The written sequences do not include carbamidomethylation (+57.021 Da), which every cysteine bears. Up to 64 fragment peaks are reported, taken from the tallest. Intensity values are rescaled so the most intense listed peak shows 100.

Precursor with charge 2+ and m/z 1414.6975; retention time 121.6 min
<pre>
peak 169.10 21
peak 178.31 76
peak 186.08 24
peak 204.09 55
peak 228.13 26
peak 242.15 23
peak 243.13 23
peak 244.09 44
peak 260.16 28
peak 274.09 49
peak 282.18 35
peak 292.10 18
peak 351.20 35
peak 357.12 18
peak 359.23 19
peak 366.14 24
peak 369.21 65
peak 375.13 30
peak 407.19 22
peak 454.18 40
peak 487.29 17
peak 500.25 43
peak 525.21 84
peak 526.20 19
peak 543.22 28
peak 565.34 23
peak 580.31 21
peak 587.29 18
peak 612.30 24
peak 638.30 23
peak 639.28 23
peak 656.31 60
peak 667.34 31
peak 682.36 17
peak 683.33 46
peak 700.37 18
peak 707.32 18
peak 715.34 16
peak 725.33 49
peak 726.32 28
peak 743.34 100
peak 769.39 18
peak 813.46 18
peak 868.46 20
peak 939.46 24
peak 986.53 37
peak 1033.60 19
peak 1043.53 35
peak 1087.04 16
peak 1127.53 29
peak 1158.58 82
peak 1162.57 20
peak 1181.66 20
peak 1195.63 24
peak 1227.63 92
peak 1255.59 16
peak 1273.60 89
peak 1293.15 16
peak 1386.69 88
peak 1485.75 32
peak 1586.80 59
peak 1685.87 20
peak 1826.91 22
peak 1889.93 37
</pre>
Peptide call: ENMPALSPVGM(+15.99)VTVIDGDKGENAQVQL - 99%
Molecular formula: C119H198N32O43S2
Precursor error: +2.6 ppm
Intensity explained: 70%
Bond coverage: 16 of 26
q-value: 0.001
Protein match: Protocadherin-1 (PCDH1, Q08174)
Neutral mass: 2827.380 Da
Annotated peaks:
y2: 260.16
y3: 359.23
y4: 487.29
y9: 986.53
y11: 1158.58
y12: 1273.60
y13: 1386.69
y14: 1485.75
y15: 1586.80
y16: 1685.87
y18: 1889.93
y20++: 1043.53
y21++: 1087.04
y24++: 1227.63
y25++: 1293.15
b2: 244.09
b3: 375.13
b5: 543.22
b6: 656.31
b7: 743.34
b9: 939.46
y2-H2O: 242.15
y2-NH3: 243.13
y12-H2O: 1255.59
y24-CH4SO++: 1195.63
b3-H2O: 357.12
b4-H2O: 454.18
b5-H2O: 525.21
b5-NH3: 526.20
b6-H2O: 638.30
b6-NH3: 639.28
b7-H2O: 725.33
b7-NH3: 726.32
a7: 715.34
internal PA: 169.10
internal QV: 228.13
internal PAL: 282.18
internal PALS: 369.21
internal PVGM(+15.99)V: 500.25
internal PALSPV: 565.34

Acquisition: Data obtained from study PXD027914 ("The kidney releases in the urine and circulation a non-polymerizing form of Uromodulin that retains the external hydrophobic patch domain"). Material from Homo sapiens was analysed. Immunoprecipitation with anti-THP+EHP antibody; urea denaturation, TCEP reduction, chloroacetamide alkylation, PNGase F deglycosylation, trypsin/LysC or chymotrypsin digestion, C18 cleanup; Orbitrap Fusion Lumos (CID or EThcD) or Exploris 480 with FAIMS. The sample: method: Orbitrap Fusion Lumos, chymotrypsin digest, EThcD. Cleavage enzyme: chymotrypsin. Fragmentation | HCD.